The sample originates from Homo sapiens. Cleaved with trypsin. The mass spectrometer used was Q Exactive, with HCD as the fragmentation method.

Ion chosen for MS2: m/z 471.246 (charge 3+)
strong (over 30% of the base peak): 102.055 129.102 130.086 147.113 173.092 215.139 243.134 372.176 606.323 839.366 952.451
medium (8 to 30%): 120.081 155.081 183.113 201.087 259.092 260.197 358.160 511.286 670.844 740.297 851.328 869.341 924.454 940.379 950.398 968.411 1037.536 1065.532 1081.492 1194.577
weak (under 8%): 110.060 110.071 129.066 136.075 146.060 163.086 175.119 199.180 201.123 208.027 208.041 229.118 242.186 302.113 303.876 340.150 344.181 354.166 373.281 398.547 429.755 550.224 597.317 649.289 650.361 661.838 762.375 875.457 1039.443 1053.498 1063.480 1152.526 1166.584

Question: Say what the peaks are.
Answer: 102.055: Imm-E; 129.102: y1-H2O; 130.086: y1-NH3; 136.075: Imm-Y; 147.113: y1; 173.092: a2; 201.087: b2; 242.186: y2-H2O; 260.197: y2; 373.281: y3; 429.755: y7²⁺; 511.286: y8²⁺; 550.224: internal YRDD; 597.317: y9-H2O²⁺; 606.323: y9²⁺; 661.838: y10-H2O²⁺; 670.844: y10²⁺; 940.379: b7; 1039.443: b8; 1152.526: b9

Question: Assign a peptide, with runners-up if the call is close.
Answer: AEW(kyn)YRDDVLLK
Match probability: 90%